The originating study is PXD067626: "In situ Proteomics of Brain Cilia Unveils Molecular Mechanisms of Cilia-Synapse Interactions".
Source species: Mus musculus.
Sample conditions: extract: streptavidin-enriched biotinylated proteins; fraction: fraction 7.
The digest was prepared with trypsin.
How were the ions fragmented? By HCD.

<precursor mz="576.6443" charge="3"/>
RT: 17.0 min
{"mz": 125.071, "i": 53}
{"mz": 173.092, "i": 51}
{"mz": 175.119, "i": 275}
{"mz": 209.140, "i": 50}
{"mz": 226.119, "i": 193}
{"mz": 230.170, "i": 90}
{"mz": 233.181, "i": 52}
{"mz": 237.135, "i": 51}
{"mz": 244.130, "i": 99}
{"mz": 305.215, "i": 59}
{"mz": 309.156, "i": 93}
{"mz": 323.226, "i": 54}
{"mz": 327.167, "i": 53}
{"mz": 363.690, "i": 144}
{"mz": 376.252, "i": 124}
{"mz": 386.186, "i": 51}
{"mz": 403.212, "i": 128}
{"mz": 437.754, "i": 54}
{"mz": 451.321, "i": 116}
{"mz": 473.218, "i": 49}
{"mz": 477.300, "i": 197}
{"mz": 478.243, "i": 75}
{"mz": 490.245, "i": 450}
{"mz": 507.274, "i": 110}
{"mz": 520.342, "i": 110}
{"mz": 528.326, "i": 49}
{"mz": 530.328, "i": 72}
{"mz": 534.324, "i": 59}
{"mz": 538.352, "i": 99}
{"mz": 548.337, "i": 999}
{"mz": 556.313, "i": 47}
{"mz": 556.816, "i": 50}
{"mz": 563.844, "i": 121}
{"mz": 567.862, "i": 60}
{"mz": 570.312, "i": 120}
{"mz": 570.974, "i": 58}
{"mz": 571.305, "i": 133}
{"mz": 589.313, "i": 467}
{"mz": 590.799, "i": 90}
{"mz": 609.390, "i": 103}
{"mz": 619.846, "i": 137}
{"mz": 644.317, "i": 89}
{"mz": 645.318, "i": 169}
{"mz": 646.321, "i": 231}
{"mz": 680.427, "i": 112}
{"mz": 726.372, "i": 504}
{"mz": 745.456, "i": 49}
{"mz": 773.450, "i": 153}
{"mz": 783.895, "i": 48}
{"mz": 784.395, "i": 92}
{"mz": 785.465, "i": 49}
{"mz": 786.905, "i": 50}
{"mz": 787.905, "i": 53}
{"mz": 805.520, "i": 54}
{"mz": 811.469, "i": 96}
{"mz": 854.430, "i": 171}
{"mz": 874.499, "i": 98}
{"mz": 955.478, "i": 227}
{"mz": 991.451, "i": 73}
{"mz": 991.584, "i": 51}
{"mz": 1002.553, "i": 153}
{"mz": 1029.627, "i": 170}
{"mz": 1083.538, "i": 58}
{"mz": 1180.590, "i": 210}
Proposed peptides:
1. (tmtpro)-ATAPQTQHVSPMR | secure, 99%
Calculated monoisotopic mass: 1726.9109 Da | Error: +0.1 ppm | Matched intensity: 70% | Backbone bonds with an ion: 11 of 12 | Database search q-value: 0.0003 | Protein: Elongation factor 1-delta (Eef1d, P57776) | Protein's organism: Mus musculus | Measured neutral mass: 1726.911 Da
Identified fragments: 175.12 = y1, 403.21 = y3, 490.25 = y4, 589.31 = y5, 726.37 = y6, 363.69 = y6^2+, 854.43 = y7, 955.48 = y8, 478.24 = y8^2+, 1083.54 = y9, 1180.59 = y10, 590.80 = y10^2+, 376.25 = b1, 477.30 = b2, 548.34 = b3, 773.45 = b5, 874.50 = b6, 1002.55 = b7, 570.31 = b8^2+, 619.85 = b9^2+, 386.19 = y3-NH3, 473.22 = y4-NH3, 571.31 = y5-H2O, 530.33 = b3-H2O, 520.34 = a3, 745.46 = a5, 570.97 = prec-NH3^3+, 173.09 = internal TA, 209.14 = internal HV-CO, 226.12 = internal PQ, 237.14 = internal HV, 309.16 = internal PQT-H2O, 327.17 = internal PQT, 305.22 = whole tag